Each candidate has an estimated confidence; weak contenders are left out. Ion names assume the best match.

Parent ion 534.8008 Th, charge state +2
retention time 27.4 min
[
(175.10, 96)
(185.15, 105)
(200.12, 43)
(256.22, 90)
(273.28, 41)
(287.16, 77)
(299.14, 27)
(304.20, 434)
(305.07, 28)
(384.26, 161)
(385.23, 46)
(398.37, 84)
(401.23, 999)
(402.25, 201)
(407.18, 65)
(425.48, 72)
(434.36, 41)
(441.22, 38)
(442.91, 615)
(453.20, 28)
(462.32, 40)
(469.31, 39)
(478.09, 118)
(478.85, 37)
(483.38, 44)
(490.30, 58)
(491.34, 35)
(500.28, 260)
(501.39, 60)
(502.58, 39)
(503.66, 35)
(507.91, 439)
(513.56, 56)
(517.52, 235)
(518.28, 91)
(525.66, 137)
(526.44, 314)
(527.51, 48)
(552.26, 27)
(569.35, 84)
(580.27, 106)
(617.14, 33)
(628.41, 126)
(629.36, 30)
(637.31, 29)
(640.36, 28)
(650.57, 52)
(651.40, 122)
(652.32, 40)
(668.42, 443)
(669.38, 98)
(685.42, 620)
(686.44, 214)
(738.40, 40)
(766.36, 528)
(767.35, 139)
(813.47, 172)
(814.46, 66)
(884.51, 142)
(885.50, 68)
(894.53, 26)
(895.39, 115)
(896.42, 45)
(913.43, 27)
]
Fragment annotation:
m/z 401.23: y3
m/z 685.42: y6
m/z 442.91: y8++
m/z 668.42: b7
m/z 304.20: y2
m/z 500.28: y4
m/z 686.44: y6 13C
m/z 402.25: y3 13C
m/z 813.47: y7
m/z 384.26: b4
m/z 884.51: y8
m/z 525.66: parent-H2O++
m/z 628.41: y5
m/z 651.40: b7-NH3
m/z 185.15: b2
m/z 669.38: b7 13C
m/z 175.10: y1
m/z 256.22: b3
m/z 398.37: y7-H2O++
m/z 569.35: b6
m/z 287.16: y2-NH3
m/z 885.50: y8 13C
m/z 814.46: y7 13C
m/z 501.39: y4 13C
m/z 385.23: b4 13C
m/z 483.38: y4-NH3
m/z 652.32: b7-NH3 13C
m/z 441.22: b5
m/z 629.36: y5 13C
m/z 552.26: b6-NH3
m/z 894.53: b9
Match: LAAQGQVPER
Match confidence: near certain
PTMs: none | Elemental formula: C45H77N15O15 | Calculated monoisotopic mass: 1067.5724 Da | Precursor error: +13.7 ppm | Bond coverage: 8 of 9 | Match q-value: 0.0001

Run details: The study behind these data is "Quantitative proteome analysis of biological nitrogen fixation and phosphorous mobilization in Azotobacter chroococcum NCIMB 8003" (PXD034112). Label-free quantitative proteomics of the free-living diazotroph Azotobacter chroococcum grown under nitrogen-fixing (diazotrophic) and/or phosphorus-mobilizing conditions. Cells were sampled at matched growth and consumption rates to compare proteome changes between conditions. The dataset was later reanalysed to test how statistical methods affect functional enrichment. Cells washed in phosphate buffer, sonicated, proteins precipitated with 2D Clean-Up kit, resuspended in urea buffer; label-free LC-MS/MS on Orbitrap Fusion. Recorded for this sample: organism: Azotobacter chroococcum; strain: NCIMB 8003; material: cells. Digest: trypsin. The spectra come from Orbitrap Fusion, and fragmentation was by CID. MS2 resolution: low (0.5 m/z tolerance).